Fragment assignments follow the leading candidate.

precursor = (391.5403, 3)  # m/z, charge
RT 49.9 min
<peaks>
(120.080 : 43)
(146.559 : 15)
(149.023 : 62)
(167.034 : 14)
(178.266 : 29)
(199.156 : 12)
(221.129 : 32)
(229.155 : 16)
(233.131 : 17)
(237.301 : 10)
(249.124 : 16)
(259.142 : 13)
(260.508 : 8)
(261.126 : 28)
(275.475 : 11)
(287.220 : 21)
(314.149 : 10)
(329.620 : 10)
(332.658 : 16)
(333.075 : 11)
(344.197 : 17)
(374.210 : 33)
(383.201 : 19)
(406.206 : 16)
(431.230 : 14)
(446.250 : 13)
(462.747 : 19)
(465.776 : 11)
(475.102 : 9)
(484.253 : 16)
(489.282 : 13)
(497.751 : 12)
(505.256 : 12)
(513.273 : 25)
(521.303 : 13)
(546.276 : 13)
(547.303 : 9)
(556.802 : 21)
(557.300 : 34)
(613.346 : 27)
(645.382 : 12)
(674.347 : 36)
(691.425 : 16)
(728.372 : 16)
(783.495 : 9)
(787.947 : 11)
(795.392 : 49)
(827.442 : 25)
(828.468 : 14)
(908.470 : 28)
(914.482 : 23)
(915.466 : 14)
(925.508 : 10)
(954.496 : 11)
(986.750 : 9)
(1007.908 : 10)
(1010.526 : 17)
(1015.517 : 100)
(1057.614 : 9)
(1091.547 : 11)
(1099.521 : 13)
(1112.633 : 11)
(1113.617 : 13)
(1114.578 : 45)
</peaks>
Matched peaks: 674.347 = y6, 406.206 = y7++, 462.747 = y8++, 513.273 = y9++, 446.250 = z4, 795.392 = z7, 908.470 = z8, 249.124 = b2, 613.346 = c5, 728.372 = c6, 827.442 = c7, 914.482 = c8, 1015.517 = c9, 259.142 = y2-NH3, 1010.526 = z9+H, 344.197 = b3-H2O, 221.129 = a2, 120.080 = Imm-F
Sequence: FTLHPDVSTR (prob. 0.99)
Modified residues: none
Formula: C52H81N15O16
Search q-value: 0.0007
Protein: Histone deacetylase 3 (HDAC3, O15379)
Location: 336-345
Species: Homo sapiens
Order not fixed by the main ion series: none

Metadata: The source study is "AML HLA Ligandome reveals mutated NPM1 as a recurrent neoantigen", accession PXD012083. Species sampled: Homo sapiens. Undigested sample; no protease applied. Fragmentation used: EThcD.